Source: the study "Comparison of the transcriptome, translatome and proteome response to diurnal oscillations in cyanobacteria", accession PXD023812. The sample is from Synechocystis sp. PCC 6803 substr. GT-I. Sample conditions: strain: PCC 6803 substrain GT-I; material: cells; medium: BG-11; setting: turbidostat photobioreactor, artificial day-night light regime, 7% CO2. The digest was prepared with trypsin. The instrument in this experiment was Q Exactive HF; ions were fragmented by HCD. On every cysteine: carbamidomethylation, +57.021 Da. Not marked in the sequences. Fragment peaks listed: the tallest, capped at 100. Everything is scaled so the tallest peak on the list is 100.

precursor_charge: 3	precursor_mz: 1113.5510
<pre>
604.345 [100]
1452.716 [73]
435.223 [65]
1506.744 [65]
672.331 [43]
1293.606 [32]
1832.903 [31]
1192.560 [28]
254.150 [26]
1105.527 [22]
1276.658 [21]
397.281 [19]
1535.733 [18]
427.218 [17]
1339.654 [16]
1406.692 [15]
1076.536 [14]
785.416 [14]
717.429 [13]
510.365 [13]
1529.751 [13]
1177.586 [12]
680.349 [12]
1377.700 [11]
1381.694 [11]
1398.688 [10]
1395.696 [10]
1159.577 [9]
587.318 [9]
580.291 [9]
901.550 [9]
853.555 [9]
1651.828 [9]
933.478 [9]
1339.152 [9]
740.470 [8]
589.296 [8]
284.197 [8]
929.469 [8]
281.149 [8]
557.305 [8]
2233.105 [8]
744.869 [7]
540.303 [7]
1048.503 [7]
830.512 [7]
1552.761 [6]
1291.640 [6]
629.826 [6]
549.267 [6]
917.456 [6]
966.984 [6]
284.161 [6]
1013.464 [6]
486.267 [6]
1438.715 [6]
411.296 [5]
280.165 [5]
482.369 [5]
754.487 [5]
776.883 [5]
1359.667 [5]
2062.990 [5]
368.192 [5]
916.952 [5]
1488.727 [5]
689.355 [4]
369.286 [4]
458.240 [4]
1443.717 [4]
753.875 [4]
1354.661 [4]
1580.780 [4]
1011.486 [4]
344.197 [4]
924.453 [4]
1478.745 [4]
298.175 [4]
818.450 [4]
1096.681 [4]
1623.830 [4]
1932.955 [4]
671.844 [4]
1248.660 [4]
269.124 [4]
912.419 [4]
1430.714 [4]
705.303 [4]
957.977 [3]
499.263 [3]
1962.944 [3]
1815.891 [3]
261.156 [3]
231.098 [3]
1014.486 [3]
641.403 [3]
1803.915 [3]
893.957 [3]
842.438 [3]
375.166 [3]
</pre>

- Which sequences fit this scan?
  SRLEAN(deam)LGSFTVTEPSIELTSGDDRINPGVY (0.99)

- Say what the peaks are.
  231.10 is int(TE); 254.15 is int(PGV); 269.12 is int(NPG); 280.17 is int(PSI-18); 281.15 is y2; 298.18 is int(PSI); 368.19 is int(NPGV); 427.22 is int(VTEP); 435.22 is y4; 458.24 is y8-18(2+); 486.27 is b4; 499.26 is int(DRIN); 540.30 is int(PSIEL); 549.27 is y5; 557.31 is b5; 580.29 is b11-18(2+); 589.30 is b11(2+); 629.83 is b12-18(2+); 672.33 is b6; 680.35 is b13-18(2+); 689.36 is b13(2+); 744.87 is b14-18(2+); 753.88 is b14(2+); 785.42 is b7; 818.45 is y7; 842.44 is b8; 916.95 is y17(2+); 917.46 is y17(2+) M+1; 929.47 is b9; 933.48 is y8; 957.98 is b18-18(2+); 966.98 is b18(2+); 1048.50 is y9; 1076.54 is b10; 1105.53 is y10; 1159.58 is b11-18; 1177.59 is b11; 1192.56 is y11; 1248.66 is a12; 1276.66 is b12; 1293.61 is y12; 1339.15 is b25(2+); 1339.65 is b25(2+) M+1; 1377.70 is b13; 1395.70 is b26(2+); 1406.69 is y13; 1443.72 is b27-18(2+); 1452.72 is b27(2+); 1478.75 is a14; 1488.73 is b14-18; 1506.74 is b14; 1529.75 is b29(2+); 1535.73 is y14; 1803.92 is b17; 1815.89 is y17-17; 1832.90 is y17; 1932.96 is b18; 2062.99 is y19

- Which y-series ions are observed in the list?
  y2, y4, y5, y7, y8, y9, y10, y11, y12, y13, y14, y17 and y19.